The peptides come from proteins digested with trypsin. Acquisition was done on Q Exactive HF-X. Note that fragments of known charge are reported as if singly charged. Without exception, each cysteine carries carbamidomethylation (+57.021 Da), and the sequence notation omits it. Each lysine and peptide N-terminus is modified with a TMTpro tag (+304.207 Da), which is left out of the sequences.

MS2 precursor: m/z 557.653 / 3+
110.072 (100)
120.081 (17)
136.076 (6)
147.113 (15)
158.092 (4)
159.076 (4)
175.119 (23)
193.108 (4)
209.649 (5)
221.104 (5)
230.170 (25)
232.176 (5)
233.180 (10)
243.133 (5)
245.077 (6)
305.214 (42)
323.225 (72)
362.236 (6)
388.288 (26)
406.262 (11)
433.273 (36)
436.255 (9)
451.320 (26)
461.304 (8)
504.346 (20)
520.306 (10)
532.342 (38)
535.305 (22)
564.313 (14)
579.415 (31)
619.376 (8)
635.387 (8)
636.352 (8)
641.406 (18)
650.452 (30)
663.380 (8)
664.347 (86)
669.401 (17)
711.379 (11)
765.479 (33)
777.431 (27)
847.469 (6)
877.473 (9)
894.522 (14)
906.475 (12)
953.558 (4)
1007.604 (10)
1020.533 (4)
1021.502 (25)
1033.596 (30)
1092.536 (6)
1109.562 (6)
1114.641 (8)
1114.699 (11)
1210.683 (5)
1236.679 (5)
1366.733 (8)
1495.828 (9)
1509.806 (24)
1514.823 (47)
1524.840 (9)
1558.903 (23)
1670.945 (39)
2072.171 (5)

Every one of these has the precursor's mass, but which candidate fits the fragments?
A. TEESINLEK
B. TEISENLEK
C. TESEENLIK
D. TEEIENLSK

D, which is TEEIENLSK.

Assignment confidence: 0.99
Fragment matches: {"305.214": "intact tag", "406.262": "b1", "451.320": "y1", "535.305": "b2", "636.352": "a3", "664.347": "b3", "765.479": "y4", "777.431": "b4", "894.522": "y5", "906.475": "b5", "1007.604": "y6", "1670.945": "precursor"}